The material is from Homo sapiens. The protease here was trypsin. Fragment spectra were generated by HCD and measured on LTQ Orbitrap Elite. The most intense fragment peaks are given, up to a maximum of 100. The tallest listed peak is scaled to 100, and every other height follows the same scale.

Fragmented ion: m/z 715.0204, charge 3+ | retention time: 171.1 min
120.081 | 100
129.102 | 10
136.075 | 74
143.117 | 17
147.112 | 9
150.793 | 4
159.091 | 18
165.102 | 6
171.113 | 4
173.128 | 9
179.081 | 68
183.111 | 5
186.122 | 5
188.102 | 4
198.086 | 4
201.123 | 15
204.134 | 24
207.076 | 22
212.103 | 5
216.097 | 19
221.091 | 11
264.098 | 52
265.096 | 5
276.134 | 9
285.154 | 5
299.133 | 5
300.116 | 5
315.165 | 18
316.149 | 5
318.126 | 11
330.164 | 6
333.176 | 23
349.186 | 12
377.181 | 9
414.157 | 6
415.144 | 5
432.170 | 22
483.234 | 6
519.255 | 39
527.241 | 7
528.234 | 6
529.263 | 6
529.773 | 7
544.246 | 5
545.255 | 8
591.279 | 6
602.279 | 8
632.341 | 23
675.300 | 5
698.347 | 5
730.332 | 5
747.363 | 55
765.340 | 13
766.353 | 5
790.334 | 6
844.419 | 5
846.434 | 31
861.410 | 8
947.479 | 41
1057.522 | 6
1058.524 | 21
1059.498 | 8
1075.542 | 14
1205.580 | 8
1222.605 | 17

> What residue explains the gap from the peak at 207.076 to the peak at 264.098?
The interval measures 57.022 and matches glycine (G), residue mass 57.021.

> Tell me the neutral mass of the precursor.
Neutral mass: 2142.039 Da; formula: (m/z − 1.00728) × 3.

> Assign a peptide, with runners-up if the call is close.
[+43.0058]-YGINTTDIFQTVDLWEGK
Estimated probability: 85%
Competing matches: anything else, probability 15%

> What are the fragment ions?
120.081 is F immonium | 129.102 is y1-18 | 136.075 is Y immonium | 143.117 is int GI-28 | 147.112 is y1 | 159.091 is W immonium | 171.113 is int GI | 173.128 is int TV-28 | 179.081 is a1 | 183.111 is int TV-18 | 186.122 is y2-18 | 188.102 is int NT-28 | 198.086 is int NT-18 | 201.123 is int TV | 204.134 is y2 | 207.076 is b1 | 216.097 is int NT | 264.098 is b2 | 276.134 is int FQ | 285.154 is int GIN | 315.165 is y3-18 | 316.149 is y3-17 | 330.164 is int TDI | 333.176 is y3 | 349.186 is a3 | 377.181 is b3 | 432.170 is int NTTD | 519.255 is y4 | 632.341 is y5 | 747.363 is y6 | 790.334 is b7-18 | 846.434 is y7 | 947.479 is y8 | 1057.522 is y9-18 | 1075.542 is y9 | 1205.580 is y10-17 | 1222.605 is y10

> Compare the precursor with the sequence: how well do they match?
The expected m/z is 715.0163, making the error +5.8 ppm.

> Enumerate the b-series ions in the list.
b1, b2 and b3.

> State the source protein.
Transgelin-2 (TAGLN2, P37802), residues 103 to 120.

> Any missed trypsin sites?
None present.